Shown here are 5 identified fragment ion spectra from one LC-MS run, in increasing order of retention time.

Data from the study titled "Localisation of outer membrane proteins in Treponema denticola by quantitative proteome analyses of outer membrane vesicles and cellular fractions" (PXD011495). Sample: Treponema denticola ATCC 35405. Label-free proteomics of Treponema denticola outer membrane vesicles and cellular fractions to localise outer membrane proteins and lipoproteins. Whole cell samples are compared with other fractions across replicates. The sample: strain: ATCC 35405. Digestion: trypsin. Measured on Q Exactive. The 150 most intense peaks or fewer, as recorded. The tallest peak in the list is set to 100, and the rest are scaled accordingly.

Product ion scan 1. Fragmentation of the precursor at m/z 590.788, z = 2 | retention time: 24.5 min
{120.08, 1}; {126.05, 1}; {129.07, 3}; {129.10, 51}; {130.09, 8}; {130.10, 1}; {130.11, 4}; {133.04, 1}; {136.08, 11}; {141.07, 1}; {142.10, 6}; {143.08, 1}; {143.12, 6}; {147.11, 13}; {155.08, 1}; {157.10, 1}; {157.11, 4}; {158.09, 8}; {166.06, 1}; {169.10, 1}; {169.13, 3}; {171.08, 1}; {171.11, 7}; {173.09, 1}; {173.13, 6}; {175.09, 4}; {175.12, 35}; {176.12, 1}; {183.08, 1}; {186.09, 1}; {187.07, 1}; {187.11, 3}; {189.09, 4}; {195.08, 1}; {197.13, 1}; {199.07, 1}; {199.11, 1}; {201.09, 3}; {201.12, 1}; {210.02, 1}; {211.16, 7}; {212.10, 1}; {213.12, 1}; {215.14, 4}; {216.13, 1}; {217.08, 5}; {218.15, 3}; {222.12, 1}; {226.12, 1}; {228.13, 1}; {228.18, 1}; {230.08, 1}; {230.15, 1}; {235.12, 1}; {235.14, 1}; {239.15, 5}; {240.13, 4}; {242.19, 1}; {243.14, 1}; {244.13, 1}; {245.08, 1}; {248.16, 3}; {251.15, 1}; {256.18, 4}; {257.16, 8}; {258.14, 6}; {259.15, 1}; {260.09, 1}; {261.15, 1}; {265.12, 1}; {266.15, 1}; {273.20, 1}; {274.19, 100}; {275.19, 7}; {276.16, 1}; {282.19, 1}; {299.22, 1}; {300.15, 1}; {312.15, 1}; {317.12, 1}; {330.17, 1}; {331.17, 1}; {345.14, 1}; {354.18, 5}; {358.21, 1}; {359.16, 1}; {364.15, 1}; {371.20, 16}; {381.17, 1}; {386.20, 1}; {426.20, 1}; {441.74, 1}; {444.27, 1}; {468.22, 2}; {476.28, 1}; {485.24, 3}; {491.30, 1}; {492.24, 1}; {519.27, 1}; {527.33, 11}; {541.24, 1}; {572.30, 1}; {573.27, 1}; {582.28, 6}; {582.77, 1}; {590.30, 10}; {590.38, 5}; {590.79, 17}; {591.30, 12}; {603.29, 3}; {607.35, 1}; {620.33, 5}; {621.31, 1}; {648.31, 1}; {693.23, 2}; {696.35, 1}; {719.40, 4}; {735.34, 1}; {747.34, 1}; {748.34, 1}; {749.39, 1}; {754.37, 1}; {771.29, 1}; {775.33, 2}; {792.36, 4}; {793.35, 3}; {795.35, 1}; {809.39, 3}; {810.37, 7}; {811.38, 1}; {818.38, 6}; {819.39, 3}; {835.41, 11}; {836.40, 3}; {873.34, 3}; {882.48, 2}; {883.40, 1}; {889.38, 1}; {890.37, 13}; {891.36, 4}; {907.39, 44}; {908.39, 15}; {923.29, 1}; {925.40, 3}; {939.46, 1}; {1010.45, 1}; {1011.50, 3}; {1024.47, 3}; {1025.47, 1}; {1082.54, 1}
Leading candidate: RVDNYSGDVR
Estimated probability: 0.99
Next best: none in contention
Modifications: none; Formula: C48H77N17O18; Intensity explained: 52%; Cleavages seen: 9 of 9; Source protein: Alpha-amylase family protein (TDE_2678, Q73J97); Residues whose order the peaks leave open: none
Identified fragments:
- 136.08: imm Y
- 157.11: y1-H2O
- 158.09: y1-NH3
- 175.12: y1
- 176.12: y1 iso1
- 228.18: a2
- 230.08: int(DN)
- 239.15: b2-NH3
- 256.18: b2
- 257.16: y2-NH3
- 260.09: int(SGD)
- 274.19: y2
- 275.19: y2 iso1
- 354.18: b3-NH3
- 371.20: b3
- 468.22: b4-NH3
- 485.24: b4
- 582.28: prec-NH3^2+
- 590.79: prec^2+
- 648.31: b5
- 735.34: b6
- 775.33: b7-NH3
- 792.36: b7
- 793.35: y7-NH3
- 810.37: y7
- 811.38: y7 iso1
- 889.38: b8-H2O
- 890.37: b8-NH3
- 891.36: b8-NH3 iso1
- 907.39: b8
- 908.39: b8 iso1
- 925.40: y8
- 1024.47: y9
- 1025.47: y9 iso1

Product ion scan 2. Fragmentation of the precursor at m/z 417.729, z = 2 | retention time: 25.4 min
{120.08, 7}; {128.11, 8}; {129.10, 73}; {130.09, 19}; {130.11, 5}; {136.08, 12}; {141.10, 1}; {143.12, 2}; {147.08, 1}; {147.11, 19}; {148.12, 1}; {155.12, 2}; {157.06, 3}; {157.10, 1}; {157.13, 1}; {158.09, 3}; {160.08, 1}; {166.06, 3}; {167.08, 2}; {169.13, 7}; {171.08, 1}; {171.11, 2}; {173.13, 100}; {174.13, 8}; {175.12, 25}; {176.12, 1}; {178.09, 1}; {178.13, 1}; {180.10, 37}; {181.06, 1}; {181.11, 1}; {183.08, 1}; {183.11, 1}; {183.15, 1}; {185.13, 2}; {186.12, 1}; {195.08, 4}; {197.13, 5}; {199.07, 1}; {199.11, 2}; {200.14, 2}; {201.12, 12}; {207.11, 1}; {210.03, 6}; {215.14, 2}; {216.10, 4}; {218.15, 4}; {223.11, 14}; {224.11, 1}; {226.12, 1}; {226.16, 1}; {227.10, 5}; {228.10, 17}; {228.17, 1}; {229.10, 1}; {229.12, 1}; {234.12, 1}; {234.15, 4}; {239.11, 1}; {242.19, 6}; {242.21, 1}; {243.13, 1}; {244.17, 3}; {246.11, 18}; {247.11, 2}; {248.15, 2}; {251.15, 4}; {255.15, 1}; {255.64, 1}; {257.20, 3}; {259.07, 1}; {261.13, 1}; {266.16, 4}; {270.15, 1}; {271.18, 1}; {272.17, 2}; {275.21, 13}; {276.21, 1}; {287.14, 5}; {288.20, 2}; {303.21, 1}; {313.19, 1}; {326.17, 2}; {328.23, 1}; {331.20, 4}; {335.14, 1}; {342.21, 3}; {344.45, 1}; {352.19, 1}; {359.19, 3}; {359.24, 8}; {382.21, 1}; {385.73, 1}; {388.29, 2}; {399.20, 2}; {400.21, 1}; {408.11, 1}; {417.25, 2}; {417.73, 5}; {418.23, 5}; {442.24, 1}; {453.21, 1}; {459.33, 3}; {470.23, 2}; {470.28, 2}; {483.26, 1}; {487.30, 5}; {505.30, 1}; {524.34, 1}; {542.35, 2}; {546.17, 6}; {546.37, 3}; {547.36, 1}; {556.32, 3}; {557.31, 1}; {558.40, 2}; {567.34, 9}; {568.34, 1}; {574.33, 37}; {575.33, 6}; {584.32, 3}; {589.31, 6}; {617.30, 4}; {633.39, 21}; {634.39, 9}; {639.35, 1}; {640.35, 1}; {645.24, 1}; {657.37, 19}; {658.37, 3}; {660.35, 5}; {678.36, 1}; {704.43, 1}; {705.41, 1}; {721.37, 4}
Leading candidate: LM(ox)SQALR
Estimated probability: 0.99
Next best: none in contention
Modifications: oxidation on M2; Formula: C34H63N11O11S; Intensity explained: 20%; Cleavages seen: 6 of 6; Source protein: Protein RecA (recA, P62221); Residues whose order the peaks leave open: none
Identified fragments:
- 158.09: y1-NH3
- 175.12: y1
- 176.12: y1 iso1
- 197.13: b2-CH4SO
- 261.13: b2
- 271.18: y2-NH3
- 288.20: y2
- 342.21: y3-NH3
- 352.19: y6-H2O^2+
- 359.24: y3
- 385.73: prec-CH4SO^2+
- 417.73: prec^2+
- 418.23: prec^2+ iso1
- 487.30: y4
- 556.32: y5-H2O
- 557.31: y5-NH3
- 574.33: y5
- 575.33: y5 iso1
- 657.37: y6-CH4SO
- 658.37: y6-CH4SO iso1
- 660.35: b6
- 721.37: y6

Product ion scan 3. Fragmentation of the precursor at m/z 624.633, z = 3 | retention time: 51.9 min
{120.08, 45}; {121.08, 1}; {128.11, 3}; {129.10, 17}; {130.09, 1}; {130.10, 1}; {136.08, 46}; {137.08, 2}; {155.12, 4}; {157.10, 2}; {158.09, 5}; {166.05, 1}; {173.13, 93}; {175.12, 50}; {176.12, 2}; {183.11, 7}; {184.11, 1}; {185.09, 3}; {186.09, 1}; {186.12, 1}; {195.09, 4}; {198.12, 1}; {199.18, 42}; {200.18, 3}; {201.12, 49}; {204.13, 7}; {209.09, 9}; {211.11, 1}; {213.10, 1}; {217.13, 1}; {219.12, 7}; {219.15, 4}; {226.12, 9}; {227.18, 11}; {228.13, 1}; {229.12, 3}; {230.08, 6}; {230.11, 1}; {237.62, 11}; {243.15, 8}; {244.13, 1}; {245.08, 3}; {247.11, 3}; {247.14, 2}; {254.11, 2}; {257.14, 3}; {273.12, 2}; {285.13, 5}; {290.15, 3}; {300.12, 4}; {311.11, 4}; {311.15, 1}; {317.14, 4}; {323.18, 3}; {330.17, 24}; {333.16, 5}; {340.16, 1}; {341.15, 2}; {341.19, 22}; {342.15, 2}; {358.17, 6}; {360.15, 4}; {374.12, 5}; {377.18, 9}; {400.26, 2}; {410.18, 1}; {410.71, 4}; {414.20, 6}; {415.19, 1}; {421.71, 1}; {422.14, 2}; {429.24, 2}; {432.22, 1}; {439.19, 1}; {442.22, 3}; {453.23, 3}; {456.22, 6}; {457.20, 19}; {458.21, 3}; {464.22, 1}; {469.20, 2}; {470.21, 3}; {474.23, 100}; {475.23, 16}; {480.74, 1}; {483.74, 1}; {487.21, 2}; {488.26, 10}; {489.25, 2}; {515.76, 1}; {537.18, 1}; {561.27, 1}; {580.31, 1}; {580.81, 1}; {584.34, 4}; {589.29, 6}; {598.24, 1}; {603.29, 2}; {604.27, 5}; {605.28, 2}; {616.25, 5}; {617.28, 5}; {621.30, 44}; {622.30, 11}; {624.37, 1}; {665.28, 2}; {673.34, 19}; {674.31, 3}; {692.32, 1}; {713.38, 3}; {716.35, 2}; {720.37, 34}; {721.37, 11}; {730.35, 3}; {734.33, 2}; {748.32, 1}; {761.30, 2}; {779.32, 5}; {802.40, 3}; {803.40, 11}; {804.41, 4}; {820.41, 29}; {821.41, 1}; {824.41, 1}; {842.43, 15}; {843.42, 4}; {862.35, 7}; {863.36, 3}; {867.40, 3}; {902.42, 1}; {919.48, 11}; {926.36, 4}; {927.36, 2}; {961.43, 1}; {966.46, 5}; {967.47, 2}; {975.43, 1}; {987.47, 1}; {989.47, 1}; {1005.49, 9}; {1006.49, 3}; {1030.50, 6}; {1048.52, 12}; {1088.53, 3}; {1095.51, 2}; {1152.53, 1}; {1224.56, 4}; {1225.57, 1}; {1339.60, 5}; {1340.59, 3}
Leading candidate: LINKDEEYM(ox)VFPSDR
Estimated probability: 0.99
Next best: none in contention
Modifications: oxidation on M9; Formula: C82H126N20O28S; Intensity explained: 55%; Cleavages seen: 11 of 14; Source protein: Conserved domain protein (TDE_1664, Q73M46); Residues whose order the peaks leave open: N3-D5
Identified fragments:
- 120.08: imm F
- 121.08: imm F iso1
- 136.08: imm Y
- 137.08: imm Y iso1
- 157.10: int(PS-CO)
- 158.09: y1-NH3
- 175.12: y1
- 176.12: y1 iso1
- 185.09: int(PS)
- 199.18: a2
- 200.18: a2 iso1
- 219.12: int(M(ox)V-CO)
- 219.15: int(VF-CO)
- 227.18: b2
- 228.13: int(IN)
- 237.62: y4^2+
- 243.15: int(NK)
- 244.13: int(KD)
- 245.08: int(DE)
- 247.11: int(M(ox)V)
- 247.14: int(VF)
- 273.12: y2-NH3
- 290.15: y2
- 300.12: int(PSD)
- 311.11: int(YM(ox))
- 311.15: y5^2+
- 358.17: int(NKD)
- 360.15: y3-NH3
- 374.12: int(DEE)
- 377.18: y3
- 410.18: int(YM(ox)V)
- 421.71: b7^2+
- 456.22: y4-H2O
- 457.20: y4-NH3
- 458.21: y4-NH3 iso1
- 474.23: y4
- 475.23: y4 iso1
- 487.21: int(NKDE)
- 537.18: int(DEEY)
- 584.34: b5
- 603.29: y5-H2O
- 604.27: y5-NH3
- 605.28: y5-NH3 iso1
- 621.30: y5
- 622.30: y5 iso1
- 713.38: b6
- 720.37: y6
- 721.37: y6 iso1
- 803.40: y7-CH4SO
- 804.41: y7-CH4SO iso1
- 824.41: b7-H2O
- 842.43: b7
- 867.40: y7
- 966.46: y8-CH4SO
- 967.47: y8-CH4SO iso1
- 987.47: b8-H2O
- 1005.49: b8
- 1006.49: b8 iso1
- 1088.53: b9-CH4SO
- 1095.51: y9-CH4SO
- 1152.53: b9
- 1224.56: y10-CH4SO
- 1225.57: y10-CH4SO iso1
Likely interfering peptide: SIEVFGQFHGK [z=2] - b2 201.12, y2 204.13, b3 330.17, y3 341.19, b4 429.24, y4 488.26, y6 673.34, y7 820.41, y8 919.48, y9 1048.52

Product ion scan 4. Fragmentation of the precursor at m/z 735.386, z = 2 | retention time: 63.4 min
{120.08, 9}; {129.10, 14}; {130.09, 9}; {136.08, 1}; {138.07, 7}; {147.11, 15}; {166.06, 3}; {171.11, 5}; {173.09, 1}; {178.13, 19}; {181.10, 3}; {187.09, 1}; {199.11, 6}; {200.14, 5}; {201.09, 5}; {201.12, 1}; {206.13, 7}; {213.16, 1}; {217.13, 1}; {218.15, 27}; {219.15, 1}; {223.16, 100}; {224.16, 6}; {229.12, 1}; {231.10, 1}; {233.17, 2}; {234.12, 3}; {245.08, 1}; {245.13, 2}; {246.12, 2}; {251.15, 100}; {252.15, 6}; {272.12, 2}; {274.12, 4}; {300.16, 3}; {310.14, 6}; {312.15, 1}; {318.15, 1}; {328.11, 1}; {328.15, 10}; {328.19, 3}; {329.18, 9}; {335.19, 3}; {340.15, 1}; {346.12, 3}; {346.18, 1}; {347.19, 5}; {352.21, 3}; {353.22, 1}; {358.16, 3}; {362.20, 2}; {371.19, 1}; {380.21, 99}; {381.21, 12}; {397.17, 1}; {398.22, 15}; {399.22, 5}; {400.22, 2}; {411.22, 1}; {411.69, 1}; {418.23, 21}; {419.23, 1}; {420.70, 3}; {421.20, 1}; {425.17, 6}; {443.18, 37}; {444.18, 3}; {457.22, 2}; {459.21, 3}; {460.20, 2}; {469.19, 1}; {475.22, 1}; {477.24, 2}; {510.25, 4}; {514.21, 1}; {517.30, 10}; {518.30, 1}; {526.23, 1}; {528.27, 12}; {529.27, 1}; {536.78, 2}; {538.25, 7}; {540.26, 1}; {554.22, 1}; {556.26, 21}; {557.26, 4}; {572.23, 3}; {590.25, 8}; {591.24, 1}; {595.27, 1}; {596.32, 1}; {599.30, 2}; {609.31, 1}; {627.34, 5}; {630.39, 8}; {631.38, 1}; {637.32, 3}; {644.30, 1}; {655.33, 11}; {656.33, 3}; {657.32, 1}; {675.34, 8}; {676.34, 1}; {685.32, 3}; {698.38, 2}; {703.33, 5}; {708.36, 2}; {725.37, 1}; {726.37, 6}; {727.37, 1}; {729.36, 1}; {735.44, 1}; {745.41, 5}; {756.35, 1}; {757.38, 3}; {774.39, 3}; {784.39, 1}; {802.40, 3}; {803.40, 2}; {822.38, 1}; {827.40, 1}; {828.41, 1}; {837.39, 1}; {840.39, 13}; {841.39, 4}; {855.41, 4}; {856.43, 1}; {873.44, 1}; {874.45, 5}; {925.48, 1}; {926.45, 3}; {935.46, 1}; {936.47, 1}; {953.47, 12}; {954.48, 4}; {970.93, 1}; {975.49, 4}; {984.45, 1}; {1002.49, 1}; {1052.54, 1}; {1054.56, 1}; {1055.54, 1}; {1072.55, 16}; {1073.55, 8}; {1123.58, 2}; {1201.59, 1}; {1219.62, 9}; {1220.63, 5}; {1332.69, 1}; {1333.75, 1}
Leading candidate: HLFPTEDLVAEAK
Estimated probability: 0.99
Next best: none in contention
Modifications: none; Formula: C67H104N16O21; Intensity explained: 80%; Cleavages seen: 11 of 12; Source protein: Ornithine carbamoyltransferase, catabolic (arcB, Q73P70); Residues whose order the peaks leave open: H1-L2
Identified fragments:
- 120.08: imm F
- 129.10: y1-H2O
- 130.09: y1-NH3
- 147.11: y1
- 171.11: int(VA)
- 173.09: int(AE-CO)
- 181.10: int(PT-H2O)
- 199.11: int(PT)
- 200.14: y2-H2O
- 201.09: int(AE)
- 201.12: y2-NH3
- 213.16: int(LV)
- 217.13: int(FP-CO)
- 218.15: y2
- 219.15: y2 iso1
- 223.16: a2
- 224.16: a2 iso1
- 229.12: int(DL)
- 231.10: int(TE)
- 245.08: int(ED)
- 245.13: int(FP)
- 251.15: b2
- 252.15: b2 iso1
- 272.12: int(AEA)
- 300.16: int(VAE)
- 310.14: int(PTE-H2O)
- 328.11: int(TED-H2O)
- 328.15: int(PTE)
- 328.19: int(DLV)
- 329.18: y3-H2O
- 340.15: int(EDL-H2O)
- 346.12: int(TED)
- 347.19: y3
- 358.16: int(EDL)
- 371.19: int(VAEA)
- 380.21: b3-H2O
- 381.21: b3-H2O iso1
- 398.22: b3
- 399.22: int(DLVA)
- 400.22: int(DLVA) iso1
- 411.69: b7-H2O^2+
- 418.23: y4
- 419.23: y4 iso1
- 420.70: b7^2+
- 421.20: b7^2+ iso1
- 443.18: int(PTED)
- 444.18: int(PTED) iso1
- 459.21: int(TEDL)
- 477.24: b8^2+
- 517.30: y5
- 518.30: y5 iso1
- 528.27: y10-NH3^2+
- 536.78: y10^2+
- 556.26: int(PTEDL)
- 557.26: int(PTEDL) iso1
- 596.32: b5
- 630.39: y6
- 655.33: int(PTEDLV)
- 656.33: int(PTEDLV) iso1
- 725.37: b6
- 745.41: y7
- 822.38: b7-H2O
- 840.39: b7
- 841.39: b7 iso1
- 874.45: y8
- 925.48: a8
- 935.46: b8-H2O
- 936.47: b8-H2O iso1
- 953.47: b8
- 954.48: b8 iso1
- 975.49: y9
- 1052.54: b9
- 1072.55: y10
- 1073.55: y10 iso1
- 1123.58: b10
- 1219.62: y11
- 1220.63: y11 iso1

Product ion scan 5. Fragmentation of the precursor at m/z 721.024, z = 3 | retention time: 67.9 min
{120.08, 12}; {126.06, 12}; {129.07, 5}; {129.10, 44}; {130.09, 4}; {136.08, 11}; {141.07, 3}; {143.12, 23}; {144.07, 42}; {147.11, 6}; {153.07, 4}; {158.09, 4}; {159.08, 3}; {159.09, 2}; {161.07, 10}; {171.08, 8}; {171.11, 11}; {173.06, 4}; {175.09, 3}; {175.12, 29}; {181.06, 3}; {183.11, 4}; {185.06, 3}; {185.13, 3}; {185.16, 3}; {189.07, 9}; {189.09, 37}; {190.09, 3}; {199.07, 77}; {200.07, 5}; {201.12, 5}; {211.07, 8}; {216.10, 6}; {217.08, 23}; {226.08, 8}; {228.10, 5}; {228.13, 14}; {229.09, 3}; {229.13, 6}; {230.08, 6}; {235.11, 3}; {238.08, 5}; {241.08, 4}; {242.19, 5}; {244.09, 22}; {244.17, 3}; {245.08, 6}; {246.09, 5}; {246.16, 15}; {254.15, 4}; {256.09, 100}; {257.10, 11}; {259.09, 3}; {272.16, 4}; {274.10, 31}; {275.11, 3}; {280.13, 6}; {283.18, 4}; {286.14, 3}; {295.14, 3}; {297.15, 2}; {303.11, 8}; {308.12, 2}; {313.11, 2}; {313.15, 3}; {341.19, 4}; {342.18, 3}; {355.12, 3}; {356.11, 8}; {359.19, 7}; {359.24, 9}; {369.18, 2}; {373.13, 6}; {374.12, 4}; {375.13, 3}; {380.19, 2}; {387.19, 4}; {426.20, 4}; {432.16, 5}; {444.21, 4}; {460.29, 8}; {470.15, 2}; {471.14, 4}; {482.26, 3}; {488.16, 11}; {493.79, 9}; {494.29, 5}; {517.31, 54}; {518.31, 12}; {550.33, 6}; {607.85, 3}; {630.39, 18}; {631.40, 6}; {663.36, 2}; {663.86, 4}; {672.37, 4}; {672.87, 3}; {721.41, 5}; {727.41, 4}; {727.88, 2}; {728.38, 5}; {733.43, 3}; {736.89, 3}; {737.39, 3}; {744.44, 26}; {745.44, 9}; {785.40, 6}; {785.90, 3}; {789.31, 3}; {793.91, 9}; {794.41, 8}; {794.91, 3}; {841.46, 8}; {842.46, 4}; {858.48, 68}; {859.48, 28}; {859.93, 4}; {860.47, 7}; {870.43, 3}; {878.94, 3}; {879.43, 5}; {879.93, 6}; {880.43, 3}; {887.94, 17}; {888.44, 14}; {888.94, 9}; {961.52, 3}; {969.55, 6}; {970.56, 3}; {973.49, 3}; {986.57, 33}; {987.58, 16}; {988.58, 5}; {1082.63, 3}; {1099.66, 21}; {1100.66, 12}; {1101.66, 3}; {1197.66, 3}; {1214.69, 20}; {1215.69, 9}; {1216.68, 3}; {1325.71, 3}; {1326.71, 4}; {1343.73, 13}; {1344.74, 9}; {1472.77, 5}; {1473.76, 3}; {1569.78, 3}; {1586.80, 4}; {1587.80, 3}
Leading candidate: DTGLGMNEEDLKNNLGTIAR
Estimated probability: 0.99
Next best: none in contention
Modifications: none; Formula: C88H149N27O34S; Intensity explained: 80%; Cleavages seen: 18 of 19; Source protein: Chaperone protein HtpG (htpG, P61188); Residues whose order the peaks leave open: D1-T2
Identified fragments:
- 141.07: int(TG-H2O)
- 143.12: int(GL-CO)
- 158.09: y1-NH3
- 159.08: int(TG)
- 161.07: int(GM-CO)
- 171.11: int(GL)
- 175.12: y1
- 185.13: int(IA)
- 189.07: int(GM)
- 189.09: a2
- 190.09: a2 iso1
- 199.07: b2-H2O
- 200.07: b2-H2O iso1
- 216.10: int(NE-CO)
- 217.08: b2
- 226.08: int(NE-H2O)
- 228.13: int(NL)
- 229.09: int(NN)
- 241.08: int(EE-H2O)
- 242.19: int(LK)
- 244.09: int(NE)
- 245.08: int(ED)
- 246.09: int(MN)
- 246.16: y2
- 254.15: int(TGL-H2O)
- 256.09: b3-H2O
- 257.10: b3-H2O iso1
- 259.09: int(EE)
- 272.16: int(TGL)
- 274.10: b3
- 275.11: b3 iso1
- 303.11: int(GMN)
- 342.18: int(NNL)
- 355.12: int(NEE-H2O)
- 356.11: int(EED-H2O)
- 359.19: a4
- 359.24: y3
- 369.18: b4-H2O
- 373.13: int(NEE)
- 374.12: int(EED)
- 375.13: int(MNE)
- 387.19: b4
- 426.20: b5-H2O
- 432.16: int(GMNE)
- 444.21: b5
- 460.29: y4
- 488.16: int(NEED)
- 493.79: y9^2+
- 494.29: y9^2+ iso1
- 517.31: y5
- 518.31: y5 iso1
- 550.33: y10^2+
- 607.85: y11^2+
- 630.39: y6
- 631.40: y6 iso1
- 663.36: y12-H2O^2+
- 663.86: y12-NH3^2+
- 672.37: y12^2+
- 672.87: y12^2+ iso1
- 727.41: y7-NH3
- 727.88: y13-H2O^2+
- 728.38: y13-NH3^2+
- 736.89: y13^2+
- 737.39: y13^2+ iso1
- 744.44: y7
- 745.44: y7 iso1
- 785.40: y14-NH3^2+
- 785.90: y14-NH3^2+ iso1
- 793.91: y14^2+
- 794.41: y14^2+ iso1
- 794.91: y14^2+ iso2
- 841.46: y8-NH3
- 842.46: y8-NH3 iso1
- 858.48: y8
- 859.48: y8 iso1
- 878.94: y16-H2O^2+
- 879.43: y16-NH3^2+
- 879.93: y16-NH3^2+ iso1
- 880.43: y16-NH3^2+ iso2
- 887.94: y16^2+
- 888.44: y16^2+ iso1
- 888.94: y16^2+ iso2
- 969.55: y9-NH3
- 970.56: y9-NH3 iso1
- 986.57: y9
- 987.58: y9 iso1
- 988.58: y9 iso2
- 1082.63: y10-NH3
- 1099.66: y10
- 1100.66: y10 iso1
- 1101.66: y10 iso2
- 1197.66: y11-NH3
- 1214.69: y11
- 1215.69: y11 iso1
- 1216.68: y11 iso2
- 1325.71: y12-H2O
- 1326.71: y12-NH3
- 1343.73: y12
- 1344.74: y12 iso1
- 1472.77: y13
- 1473.76: y13 iso1
- 1569.78: y14-NH3
- 1586.80: y14
- 1587.80: y14 iso1